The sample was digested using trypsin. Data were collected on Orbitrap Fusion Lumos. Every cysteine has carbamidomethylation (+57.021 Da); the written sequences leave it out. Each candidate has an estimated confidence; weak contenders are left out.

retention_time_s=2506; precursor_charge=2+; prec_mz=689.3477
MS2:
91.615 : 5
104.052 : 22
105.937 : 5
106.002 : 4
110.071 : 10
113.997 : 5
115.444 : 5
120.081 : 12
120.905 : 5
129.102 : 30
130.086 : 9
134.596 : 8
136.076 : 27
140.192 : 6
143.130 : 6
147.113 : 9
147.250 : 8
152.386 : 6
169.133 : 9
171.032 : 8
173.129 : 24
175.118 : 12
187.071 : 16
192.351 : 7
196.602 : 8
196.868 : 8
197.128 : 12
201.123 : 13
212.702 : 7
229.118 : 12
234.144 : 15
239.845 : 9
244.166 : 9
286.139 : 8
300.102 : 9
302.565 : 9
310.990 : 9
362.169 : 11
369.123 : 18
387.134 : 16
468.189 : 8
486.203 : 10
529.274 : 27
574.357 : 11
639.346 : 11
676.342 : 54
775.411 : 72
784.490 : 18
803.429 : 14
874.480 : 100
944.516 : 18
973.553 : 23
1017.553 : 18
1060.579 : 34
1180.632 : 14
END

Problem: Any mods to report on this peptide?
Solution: No, nothing to report.

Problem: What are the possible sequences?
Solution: EGMSVVVFPEGAR (99%)

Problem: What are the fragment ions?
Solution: 104.052: imm(M) | 120.081: imm(F) | 175.118: y1 | 187.071: b2 | 300.102: b3-H2O | 387.134: b4-H2O | 486.203: b5-H2O | 529.274: y5 | 676.342: y6 | 775.411: y7 | 874.480: y8 | 973.553: y9 | 1060.579: y10

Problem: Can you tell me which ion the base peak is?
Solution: It is y8 at m/z 874.480: the last 8 residues (VVFPEGAR), charge 1+.

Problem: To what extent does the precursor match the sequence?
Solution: Taking 689.3452 as the calculated m/z, the error equals +3.6 ppm.

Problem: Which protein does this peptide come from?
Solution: 1-acyl-sn-glycerol-3-phosphate acyltransferase (CTM46_09755, A0A2D3LMH5), residues 164 to 176; it is shared, with other genes numbering 13.